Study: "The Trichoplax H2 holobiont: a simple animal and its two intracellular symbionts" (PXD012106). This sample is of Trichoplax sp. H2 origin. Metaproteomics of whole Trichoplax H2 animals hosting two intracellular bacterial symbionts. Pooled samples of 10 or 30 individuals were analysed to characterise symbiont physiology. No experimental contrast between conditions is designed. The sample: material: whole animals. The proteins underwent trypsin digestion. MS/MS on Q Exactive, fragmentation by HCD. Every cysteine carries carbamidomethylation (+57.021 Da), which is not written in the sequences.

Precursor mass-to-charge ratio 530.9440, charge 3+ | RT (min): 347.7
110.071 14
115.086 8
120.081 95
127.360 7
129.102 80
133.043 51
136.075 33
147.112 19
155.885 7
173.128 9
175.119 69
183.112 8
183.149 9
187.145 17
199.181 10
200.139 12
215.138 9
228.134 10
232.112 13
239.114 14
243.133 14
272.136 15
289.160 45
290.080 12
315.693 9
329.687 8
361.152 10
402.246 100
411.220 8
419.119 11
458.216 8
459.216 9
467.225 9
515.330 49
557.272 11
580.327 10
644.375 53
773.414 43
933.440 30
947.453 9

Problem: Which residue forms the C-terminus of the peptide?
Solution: Arginine [R].

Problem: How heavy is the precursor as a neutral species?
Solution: By the relation M = (m/z − 1.00728) × 3, M is 1589.810 Da.

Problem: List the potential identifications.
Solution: SKLESLCEELINR - good, 95%

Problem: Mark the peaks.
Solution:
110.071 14 ?
115.086 8 ?
120.081 95 ?
127.360 7 ?
129.102 80 ?
133.043 51 C(cam) immonium
136.075 33 ?
147.112 19 ?
155.885 7 ?
173.128 9 ?
175.119 69 y1
183.112 8 ?
183.149 9 ?
187.145 17 ?
199.181 10 ?
200.139 12 int IN-CO
215.138 9 int LE-CO
228.134 10 int IN
232.112 13 ?
239.114 14 ?
243.133 14 int LE
272.136 15 y2-NH3
289.160 45 y2
290.080 12 int CE
315.693 9 ?
329.687 8 b6^2
361.152 10 int SLC
402.246 100 y3
411.220 8 ?
419.119 11 ?
458.216 8 y7-H2O^2
459.216 9 ?
467.225 9 y7^2
515.330 49 y4
557.272 11 ?
580.327 10 ?
644.375 53 y5
773.414 43 y6
933.440 30 y7
947.453 9 b8

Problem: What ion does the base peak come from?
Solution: The identity of the m/z 402.246 peak is y3: the last 3 residues (INR), charge 1+.

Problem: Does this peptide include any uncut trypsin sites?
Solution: 1, C-terminal to K2.